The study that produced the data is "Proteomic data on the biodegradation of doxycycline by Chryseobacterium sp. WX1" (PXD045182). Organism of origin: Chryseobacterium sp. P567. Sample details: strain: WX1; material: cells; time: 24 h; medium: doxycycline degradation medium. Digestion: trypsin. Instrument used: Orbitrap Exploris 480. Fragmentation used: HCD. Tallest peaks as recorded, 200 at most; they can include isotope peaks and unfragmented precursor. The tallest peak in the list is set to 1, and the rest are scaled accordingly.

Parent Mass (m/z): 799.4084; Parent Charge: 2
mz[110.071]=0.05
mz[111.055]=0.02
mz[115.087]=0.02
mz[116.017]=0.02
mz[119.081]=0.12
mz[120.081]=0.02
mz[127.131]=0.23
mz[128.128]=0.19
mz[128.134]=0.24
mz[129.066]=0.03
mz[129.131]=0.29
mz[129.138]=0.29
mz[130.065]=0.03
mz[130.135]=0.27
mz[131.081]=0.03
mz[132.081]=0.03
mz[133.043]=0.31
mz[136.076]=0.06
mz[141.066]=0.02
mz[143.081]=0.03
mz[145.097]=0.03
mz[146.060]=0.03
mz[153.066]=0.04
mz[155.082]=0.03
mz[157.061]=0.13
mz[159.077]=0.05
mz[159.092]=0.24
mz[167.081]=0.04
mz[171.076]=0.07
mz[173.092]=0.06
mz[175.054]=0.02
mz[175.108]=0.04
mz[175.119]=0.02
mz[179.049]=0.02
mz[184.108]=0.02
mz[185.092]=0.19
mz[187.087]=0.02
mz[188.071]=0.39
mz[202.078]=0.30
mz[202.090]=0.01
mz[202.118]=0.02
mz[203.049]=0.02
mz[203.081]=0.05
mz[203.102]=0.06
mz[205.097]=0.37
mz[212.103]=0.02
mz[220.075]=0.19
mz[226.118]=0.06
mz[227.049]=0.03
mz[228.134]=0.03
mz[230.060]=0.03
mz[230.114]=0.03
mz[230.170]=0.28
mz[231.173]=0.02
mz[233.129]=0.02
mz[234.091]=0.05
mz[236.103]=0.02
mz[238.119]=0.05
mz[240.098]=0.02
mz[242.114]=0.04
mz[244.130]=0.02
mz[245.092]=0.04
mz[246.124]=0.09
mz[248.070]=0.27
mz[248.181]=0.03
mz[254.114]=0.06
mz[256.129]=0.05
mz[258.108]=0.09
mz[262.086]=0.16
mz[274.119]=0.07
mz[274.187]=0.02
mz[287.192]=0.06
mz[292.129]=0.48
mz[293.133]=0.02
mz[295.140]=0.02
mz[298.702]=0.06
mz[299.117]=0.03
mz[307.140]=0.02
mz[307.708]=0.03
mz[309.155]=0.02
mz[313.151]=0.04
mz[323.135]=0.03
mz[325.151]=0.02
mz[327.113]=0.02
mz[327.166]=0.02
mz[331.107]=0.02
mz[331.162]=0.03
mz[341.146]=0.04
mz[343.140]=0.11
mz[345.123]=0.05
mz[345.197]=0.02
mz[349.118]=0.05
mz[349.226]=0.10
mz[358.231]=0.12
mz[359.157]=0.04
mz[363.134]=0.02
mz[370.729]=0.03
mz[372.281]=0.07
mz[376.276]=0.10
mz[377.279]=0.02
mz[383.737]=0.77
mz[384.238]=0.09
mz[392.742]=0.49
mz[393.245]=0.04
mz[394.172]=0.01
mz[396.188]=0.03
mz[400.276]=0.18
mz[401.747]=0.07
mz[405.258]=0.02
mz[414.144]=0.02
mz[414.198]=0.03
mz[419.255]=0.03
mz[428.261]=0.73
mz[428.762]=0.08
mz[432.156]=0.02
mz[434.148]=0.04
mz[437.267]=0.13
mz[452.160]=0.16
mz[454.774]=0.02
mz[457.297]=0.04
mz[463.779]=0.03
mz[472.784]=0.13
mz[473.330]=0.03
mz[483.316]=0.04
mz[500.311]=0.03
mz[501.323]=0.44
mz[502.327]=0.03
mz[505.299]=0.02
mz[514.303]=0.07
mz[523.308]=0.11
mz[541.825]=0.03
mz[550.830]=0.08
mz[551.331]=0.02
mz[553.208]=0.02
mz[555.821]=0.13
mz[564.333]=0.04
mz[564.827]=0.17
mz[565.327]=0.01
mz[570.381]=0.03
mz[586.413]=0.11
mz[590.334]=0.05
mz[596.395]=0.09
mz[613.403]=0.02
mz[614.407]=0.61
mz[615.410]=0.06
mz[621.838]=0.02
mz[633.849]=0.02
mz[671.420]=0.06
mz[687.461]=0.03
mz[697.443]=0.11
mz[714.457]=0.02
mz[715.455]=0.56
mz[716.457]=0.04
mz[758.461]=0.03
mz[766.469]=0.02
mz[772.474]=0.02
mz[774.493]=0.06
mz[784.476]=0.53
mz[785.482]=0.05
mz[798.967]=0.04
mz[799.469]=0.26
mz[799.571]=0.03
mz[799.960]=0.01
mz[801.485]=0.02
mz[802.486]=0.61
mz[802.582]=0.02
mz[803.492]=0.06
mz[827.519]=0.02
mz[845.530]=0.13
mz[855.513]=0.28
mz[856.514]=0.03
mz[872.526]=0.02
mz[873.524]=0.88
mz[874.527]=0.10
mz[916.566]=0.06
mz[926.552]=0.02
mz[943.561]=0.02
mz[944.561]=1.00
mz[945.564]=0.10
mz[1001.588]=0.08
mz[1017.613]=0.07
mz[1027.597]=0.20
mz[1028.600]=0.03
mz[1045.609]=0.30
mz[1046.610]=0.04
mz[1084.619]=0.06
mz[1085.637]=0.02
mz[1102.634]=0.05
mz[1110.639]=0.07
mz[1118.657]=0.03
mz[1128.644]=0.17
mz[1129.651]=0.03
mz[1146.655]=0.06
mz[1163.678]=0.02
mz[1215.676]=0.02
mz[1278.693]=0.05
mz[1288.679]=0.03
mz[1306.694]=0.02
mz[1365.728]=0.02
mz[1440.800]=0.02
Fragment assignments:
- 944.561: b8
- 873.524: b7
- 802.486: b6
- 614.407: b4
- 715.455: b5
- 784.476: b6-H2O
- 292.129: y2
- 501.323: b3
- 205.097: y1
- 133.043: immonium C(cam)
- 1045.609: b9
- 129.138: reporter
- 129.131: reporter
- 855.513: b7-H2O
- 230.170: intact tag
- 130.135: reporter
- 248.070: internal-C[+57.0215]S
- 159.092: immonium W
- 128.134: reporter
- 127.131: reporter
- 1027.597: b9-H2O
- 128.128: reporter
- 185.092: internal-TT-H2O
- 220.075: internal-C[+57.0215]S-CO
- 400.276: b2
- 1128.644: b10-H2O
- 452.160: y3
- 262.086: internal-TC[+57.0215]
- 845.530: a7
- 586.413: a4
- 697.443: b5-H2O
- 874.527: b7 13C
- 945.564: b8 13C
- 596.395: b4-H2O
- 1017.613: a9
- 274.119: y2-H2O
- 372.281: a2
- 1146.655: b10
- 803.492: b6 13C
- 203.102: internal-TT
- 916.566: a8
- 226.118: internal-AAT-H2O
- 774.493: a6
- 173.092: internal-AT
- 287.192: b1
- 615.410: b4 13C
- 349.118: internal-TC[+57.0215]S
- 159.077: internal-SA
- 234.091: internal-TC[+57.0215]-CO
- 1278.693: a11
- 345.123: internal-TTC[+57.0215]-H2O
- 785.482: b6-H2O 13C
- 483.316: b3-H2O
- 434.148: y3-H2O
- 1046.610: b9 13C
- 175.108: internal-TT-CO
- 716.457: b5 13C
- 687.461: a5
- 155.082: internal-AT-H2O
- 131.081: internal-SA-CO
- 856.514: b7-H2O 13C
- 1028.600: b9-H2O 13C
- 230.060: internal-C[+57.0215]S-H2O
- 1118.657: a10
- 145.097: internal-AT-CO
- 473.330: a3
- 1288.679: b11-H2O
- 1129.651: b10-H2O 13C
- 331.162: internal-TSAA
- 230.114: internal-SAA
- 502.327: b3 13C
- 143.081: internal-AA
- 553.208: y4
- 926.552: b8-H2O
- 363.134: internal-TTC[+57.0215]
- 1306.694: b11
- 331.107: internal-TC[+57.0215]S-H2O
- 212.103: internal-SAA-H2O
- 231.173: intact tag 13C
- 293.133: y2 13C
- 115.087: internal-AA-CO
- 141.066: internal-SA-H2O
- 187.087: y1-H2O
- 244.130: internal-AAT
Proposed sequence: [+229.1629]-GITITSAATTC[+57.0215]SW (confidence 0.99)
Chemical formula: C66[13C]4H113N16[15N]O23S | Calculated monoisotopic mass: 1596.8020 Da | Mass error: +0.1 ppm | Intensity explained: 62% | Observed mass: 1596.802 Da